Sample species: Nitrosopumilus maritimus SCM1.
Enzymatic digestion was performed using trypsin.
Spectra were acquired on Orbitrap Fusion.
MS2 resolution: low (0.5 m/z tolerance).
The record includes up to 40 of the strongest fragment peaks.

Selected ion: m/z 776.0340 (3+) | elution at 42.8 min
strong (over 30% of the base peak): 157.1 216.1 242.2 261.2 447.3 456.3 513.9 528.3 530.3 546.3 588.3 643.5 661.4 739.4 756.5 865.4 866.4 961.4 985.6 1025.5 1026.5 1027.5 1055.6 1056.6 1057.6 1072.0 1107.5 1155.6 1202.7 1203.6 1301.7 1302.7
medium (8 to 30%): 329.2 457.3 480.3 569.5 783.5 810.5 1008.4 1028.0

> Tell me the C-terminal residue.
The residue is lysine (K).

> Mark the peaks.
y2 +NK (261.2) | y4 +GE (447.3) | y5 +V (546.3) | y6 +D (661.4) | y8 +GF (865.4) | y9 +C(+57.02) (1025.5) | y17++ (961.4) | y19++ +GY (1072.0) | b3 +LAG (242.2) | b10 (1055.6) | b10++ (528.3) | b11 +F (1202.7) | b12 +V (1301.7) | y9-NH3 (1008.4) | b8-NH3 (810.5) | a2 (157.1) | y8 iso1 (866.4) | y9 iso1 (1026.5) | b11 iso1 (1203.6) | b12 iso1 (1302.7)

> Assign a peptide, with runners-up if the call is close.
LAGYGIHDIDFVC(+57.02)GFDVGENK
Probability: 0.99

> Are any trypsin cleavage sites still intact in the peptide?
No missed cleavages.